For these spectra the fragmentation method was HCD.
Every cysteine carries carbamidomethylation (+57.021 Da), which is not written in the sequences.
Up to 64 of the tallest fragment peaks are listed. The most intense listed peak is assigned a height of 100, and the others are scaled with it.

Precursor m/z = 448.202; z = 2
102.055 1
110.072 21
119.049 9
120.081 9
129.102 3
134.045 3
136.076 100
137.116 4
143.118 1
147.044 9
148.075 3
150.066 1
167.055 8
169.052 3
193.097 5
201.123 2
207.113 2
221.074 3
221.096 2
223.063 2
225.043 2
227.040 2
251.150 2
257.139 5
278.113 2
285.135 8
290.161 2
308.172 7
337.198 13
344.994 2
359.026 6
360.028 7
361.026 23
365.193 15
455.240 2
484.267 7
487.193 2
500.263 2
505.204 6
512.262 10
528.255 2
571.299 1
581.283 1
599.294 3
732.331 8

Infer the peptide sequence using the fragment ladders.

With m/z 448.202 and charge 2+, the precursor has a neutral mass of 894.389 Da.

y series read C-terminus first; origin at water plus a proton (19.018):
y1 134.045: +115.027 = D
y2 221.074: +87.029 = S
y4 505.204: +284.130 = a gap (could be F + H, in either order)
y ion 732.331: +227.127 = a gap (could be A + R, or L/I + N, or Q + V, in either order)
Step from the last y ion to MH+: 163.07 = Y

The b series goes from the N-terminus, and its starting value is a proton (1.007):
b ion 278.113: +277.106 = a gap (could be N + Y, in either order)
b ion 528.255: +250.142 = a gap (could be H + L/I, in either order)
From the last b ion to the whole peptide (MH+, less water): 349.13 = a gap (could be W + Y, in either order)

Across the two ladders, b 278.113 to the complement of y 732.331: 114.04 = perhaps N, or G + G
Across the two ladders, b 278.113 to the complement of y 505.204: 113.09 = L/I
Across the two ladders, b 528.255 to the complement of y 505.204: 137.06 = H
Across the two ladders, b 528.255 to the complement of y 221.074: 147.07 = F

Sequence with mass gaps: Y[gap 114.04]LHFSD. I and L are not distinguished.

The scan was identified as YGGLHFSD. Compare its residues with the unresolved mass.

114.04 = GG (calculated 114.043)
The peptide's calculated mass is 894.387 Da.

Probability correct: 99%
Matched peaks: H immonium (110.072) | F immonium (120.081) | y1 (134.045) | Y immonium (136.076) | a2 (193.097) | y2 (221.074) | internal LH (251.150) | internal HF-CO (257.139) | b3 (278.113) | internal HF (285.135) | internal GLH (308.172) | internal GGLH (365.193) | internal GLHF (455.240) | y4-H2O (487.193) | a5 (500.263) | y4 (505.204) | b5 (528.255) | y7 (732.331)